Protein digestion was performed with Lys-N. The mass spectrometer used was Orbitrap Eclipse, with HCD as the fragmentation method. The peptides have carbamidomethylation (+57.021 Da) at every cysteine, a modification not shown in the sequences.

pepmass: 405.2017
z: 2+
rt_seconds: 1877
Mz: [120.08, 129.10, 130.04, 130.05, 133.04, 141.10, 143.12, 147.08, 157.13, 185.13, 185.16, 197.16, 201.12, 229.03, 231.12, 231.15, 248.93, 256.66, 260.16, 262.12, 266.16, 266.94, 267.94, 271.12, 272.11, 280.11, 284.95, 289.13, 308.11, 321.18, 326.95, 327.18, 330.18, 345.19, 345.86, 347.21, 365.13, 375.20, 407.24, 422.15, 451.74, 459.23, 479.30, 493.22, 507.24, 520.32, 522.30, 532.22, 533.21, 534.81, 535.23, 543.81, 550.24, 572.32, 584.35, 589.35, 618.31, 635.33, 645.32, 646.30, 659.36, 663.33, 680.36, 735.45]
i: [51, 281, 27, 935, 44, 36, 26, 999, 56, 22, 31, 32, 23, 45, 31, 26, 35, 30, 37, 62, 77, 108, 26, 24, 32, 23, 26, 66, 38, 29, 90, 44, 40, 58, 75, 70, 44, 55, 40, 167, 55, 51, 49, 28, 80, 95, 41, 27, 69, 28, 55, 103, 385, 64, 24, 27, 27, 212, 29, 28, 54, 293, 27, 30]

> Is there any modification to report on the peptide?
No modification to report.

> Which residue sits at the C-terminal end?
Glutamine, symbol Q.

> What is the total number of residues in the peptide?
7 residues in total.

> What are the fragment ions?
m/z 147.08: y1
m/z 260.16: y2
m/z 289.13: b2
m/z 493.22: b4
m/z 550.24: b5
m/z 663.33: b6
m/z 130.05: y1-NH3
m/z 271.12: b2-H2O
m/z 272.11: b2-NH3
m/z 533.21: b5-NH3
m/z 645.32: b6-H2O
m/z 646.30: b6-NH3
m/z 635.33: a6
m/z 262.12: int. FGG
m/z 280.11: int. CF-CO
m/z 308.11: int. CF
m/z 365.13: int. CFG
m/z 375.20: int. FGGL
m/z 422.15: int. CFGG
m/z 120.08: F immonium
m/z 133.04: C(cam) immonium

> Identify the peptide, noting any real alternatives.
KCFGGLQ
Match probability: 0.98

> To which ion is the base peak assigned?
The signal at m/z 147.08 corresponds to y1, namely the last residue (Q), charge 1+.

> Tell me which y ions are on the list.
y1 and y2.

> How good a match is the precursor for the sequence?
-1.6 ppm, based on a calculated m/z of 405.2024.

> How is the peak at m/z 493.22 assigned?
At m/z 493.22: b4, corresponding to the first 4 residues (KCFG), charge 1+.